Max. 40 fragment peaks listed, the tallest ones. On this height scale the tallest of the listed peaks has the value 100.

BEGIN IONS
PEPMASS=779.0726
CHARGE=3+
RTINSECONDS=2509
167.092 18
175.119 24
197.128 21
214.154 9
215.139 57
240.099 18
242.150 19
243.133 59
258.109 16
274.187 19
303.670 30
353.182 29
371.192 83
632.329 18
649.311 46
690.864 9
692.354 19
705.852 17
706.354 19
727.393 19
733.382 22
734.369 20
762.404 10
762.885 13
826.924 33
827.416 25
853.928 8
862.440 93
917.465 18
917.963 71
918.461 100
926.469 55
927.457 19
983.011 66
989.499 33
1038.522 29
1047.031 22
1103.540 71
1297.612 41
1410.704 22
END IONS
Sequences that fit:
  LEQLQAEILH(+57.02)NAGQTTENLR, very likely
Modified residues: carbamidomethylation on H10
Formula: C98H163N31O35
Error: +1.4 ppm
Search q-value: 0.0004
Observed mass: 2334.196 Da
Order not shown by the fragments: L1-E2, G13-Q14, T16-L19
Peaks accounted for: 175.119 is y1+, 632.329 is y5+, 733.382 is y6+, 918.461 is y8+, 989.499 is y9+, 1103.540 is y10+, 1297.612 is y11+, 649.311 is y11++, 1410.704 is y12+, 705.852 is y12++, 762.404 is y13++, 826.924 is y14++, 862.440 is y15++, 926.469 is y16++, 983.011 is y17++, 1047.031 is y18++, 243.133 is b2+, 371.192 is b3+, 853.928 is y15-NH3++, 917.465 is y16-H2O++, 917.963 is y16-NH3++, 1038.522 is y18-NH3++, 353.182 is b3-H2O+, 215.139 is a2+, 214.154 is QL-CO internal, 240.099 is EQ-H2O internal, 242.150 is QL internal, 258.109 is EQ internal, 706.354 is y12++ M+1

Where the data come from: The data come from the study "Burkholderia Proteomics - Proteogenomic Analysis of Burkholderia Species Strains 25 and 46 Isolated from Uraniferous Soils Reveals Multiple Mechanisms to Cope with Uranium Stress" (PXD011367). Sample species: Burkholderia sp. H5.7(2011). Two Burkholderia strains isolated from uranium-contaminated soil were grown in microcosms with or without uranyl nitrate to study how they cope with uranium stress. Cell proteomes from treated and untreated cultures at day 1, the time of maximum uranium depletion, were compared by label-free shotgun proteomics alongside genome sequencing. Experimental condition: strain: SRS-46; genome: SAMN08567954; material: cells; treatment: untreated (no uranium); dose: 0 µM uranium; time: 1 day; medium: 4 M medium with 0.04% yeast extract. The peptides come from proteins digested with trypsin. Which instrument? Q Exactive.